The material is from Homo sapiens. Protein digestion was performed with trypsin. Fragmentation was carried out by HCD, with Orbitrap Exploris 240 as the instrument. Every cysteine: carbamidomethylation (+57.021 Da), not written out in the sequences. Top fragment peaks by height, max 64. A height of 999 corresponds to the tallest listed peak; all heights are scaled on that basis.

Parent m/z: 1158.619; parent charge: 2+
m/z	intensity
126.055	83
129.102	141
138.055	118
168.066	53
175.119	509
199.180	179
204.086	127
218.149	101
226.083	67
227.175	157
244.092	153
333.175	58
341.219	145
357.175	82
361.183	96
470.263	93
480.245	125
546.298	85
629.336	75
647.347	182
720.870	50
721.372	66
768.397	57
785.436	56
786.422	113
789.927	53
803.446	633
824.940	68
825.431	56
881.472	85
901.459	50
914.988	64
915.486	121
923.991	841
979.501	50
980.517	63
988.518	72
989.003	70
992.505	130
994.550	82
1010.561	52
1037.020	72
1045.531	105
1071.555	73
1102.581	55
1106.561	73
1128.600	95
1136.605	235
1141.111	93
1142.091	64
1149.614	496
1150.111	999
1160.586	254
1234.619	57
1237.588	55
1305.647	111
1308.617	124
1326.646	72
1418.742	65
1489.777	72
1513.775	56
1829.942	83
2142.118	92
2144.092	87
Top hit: IINEPTAAAIAYGLDRTGKGER
P(correct): 99%
Formula: C100H166N30O33
Monoisotopic mass: 2315.2234 Da
Bonds covered: 11 of 21
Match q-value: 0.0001
From protein: Heat shock 70 kDa protein 1A (HSPA1A, P0DMV8)
Location: 172-193
Species: Homo sapiens
Neutral mass: 2315.223 Da
Order not shown by the fragments: P5-T6, A11-D15, G18-K19, G20-E21
Explained peaks:
175.119 y1 +R
361.183 y3 +GE
546.298 y5 +GK
647.347 y6 +T
803.446 y7 +R
824.940 y16++
923.991 y18++ +PT
988.518 y19++ +E
1045.531 y20++ +N
227.175 b2 +II
341.219 b3 +N
470.263 b4 +E
881.472 b9
994.550 b10 +I
1513.775 b15
2142.118 b21
1071.555 b21++
629.336 y6-H2O
785.436 y7-H2O
786.422 y7-NH3
1234.619 y11-NH3
1305.647 y12-NH3
1418.742 y13-NH3
1489.777 y14-NH3
1829.942 y18-NH3
914.988 y18-H2O++
915.486 y18-NH3++
979.501 y19-H2O++
1037.020 y20-NH3++
199.180 a2
1149.614 precursor-H2O++
1150.111 precursor-NH3++
226.083 internal NE-H2O
244.092 internal NE
357.175 internal INE